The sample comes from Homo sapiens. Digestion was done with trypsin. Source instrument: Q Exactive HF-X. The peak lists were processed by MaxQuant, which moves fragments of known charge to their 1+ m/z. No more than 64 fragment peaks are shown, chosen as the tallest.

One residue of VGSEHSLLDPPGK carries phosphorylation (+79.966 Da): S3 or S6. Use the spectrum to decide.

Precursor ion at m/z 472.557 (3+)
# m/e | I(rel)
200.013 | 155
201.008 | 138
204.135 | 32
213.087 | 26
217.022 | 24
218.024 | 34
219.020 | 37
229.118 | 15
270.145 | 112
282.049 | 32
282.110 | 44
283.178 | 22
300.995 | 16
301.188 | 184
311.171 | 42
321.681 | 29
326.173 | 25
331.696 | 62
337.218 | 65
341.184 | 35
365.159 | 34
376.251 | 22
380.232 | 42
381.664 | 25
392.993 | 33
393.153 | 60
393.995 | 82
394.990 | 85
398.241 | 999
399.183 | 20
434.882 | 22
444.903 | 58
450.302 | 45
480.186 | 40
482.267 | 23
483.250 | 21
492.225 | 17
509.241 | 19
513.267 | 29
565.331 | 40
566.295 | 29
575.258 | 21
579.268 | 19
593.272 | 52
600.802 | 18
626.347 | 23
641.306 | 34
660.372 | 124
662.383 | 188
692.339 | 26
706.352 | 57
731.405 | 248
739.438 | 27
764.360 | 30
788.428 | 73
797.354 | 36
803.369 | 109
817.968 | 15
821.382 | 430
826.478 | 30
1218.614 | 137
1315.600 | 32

The site of modification is S3; the peptide is VGS(ph)EHSLLDPPGK. Checked against y9++ at 482.267 and y8 at 826.478: S3 fits, no fit for S6.

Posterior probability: 98%
What each peak is:
* 204.135 = y2
* 301.188 = y3
* 398.241 = y4
* 513.267 = y5
* 626.347 = y6
* 739.438 = y7
* 826.478 = y8
* 482.267 = y9++
* 283.178 = y3-H2O
* 380.232 = y4-H2O
* 1218.614 = y12-H3PO4
* 492.225 = b5-H3PO4
* 692.339 = b7-H3PO4
* 326.173 = int. LDP